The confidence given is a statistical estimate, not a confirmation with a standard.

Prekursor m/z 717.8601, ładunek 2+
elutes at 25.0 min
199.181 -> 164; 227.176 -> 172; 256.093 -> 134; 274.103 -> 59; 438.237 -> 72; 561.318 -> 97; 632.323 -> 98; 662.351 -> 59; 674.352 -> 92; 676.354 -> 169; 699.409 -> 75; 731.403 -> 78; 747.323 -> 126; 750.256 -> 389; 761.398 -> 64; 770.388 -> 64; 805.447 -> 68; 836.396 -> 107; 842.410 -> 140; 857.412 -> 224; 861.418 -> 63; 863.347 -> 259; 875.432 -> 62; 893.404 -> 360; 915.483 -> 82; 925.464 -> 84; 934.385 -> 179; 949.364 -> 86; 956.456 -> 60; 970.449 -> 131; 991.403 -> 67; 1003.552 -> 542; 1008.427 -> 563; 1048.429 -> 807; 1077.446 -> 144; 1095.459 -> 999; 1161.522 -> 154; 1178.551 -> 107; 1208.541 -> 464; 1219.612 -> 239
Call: LLLSN[Deamidated]GC[Carbamidomethyl]DTAEIK
Estimated confidence: confident, 99%
Calculated mass: 1433.7072 Da | Error: -1.1 ppm | Intensity explained: 42% | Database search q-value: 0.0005 | Measured neutral mass: 1433.706 Da | Order taken from the database: T9-K13
Identified fragments: y5 (561.318), y6 (676.354), y7 (836.396), y8 (893.404), y9 (1008.427), y10 (1095.459), y11 (1208.541), b2 (227.176), y9-17 (991.403), y10-18 (1077.446), a2 (199.181)

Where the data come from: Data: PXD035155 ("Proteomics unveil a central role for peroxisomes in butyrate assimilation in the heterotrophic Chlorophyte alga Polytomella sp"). The sample originates from Polytomella sp. SAG 198.80. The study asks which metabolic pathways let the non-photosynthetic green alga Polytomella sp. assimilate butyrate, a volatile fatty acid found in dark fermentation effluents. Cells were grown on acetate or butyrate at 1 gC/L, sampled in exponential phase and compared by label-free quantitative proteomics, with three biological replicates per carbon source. Proteolysis: trypsin. Acquisition was done on Q Exactive HF.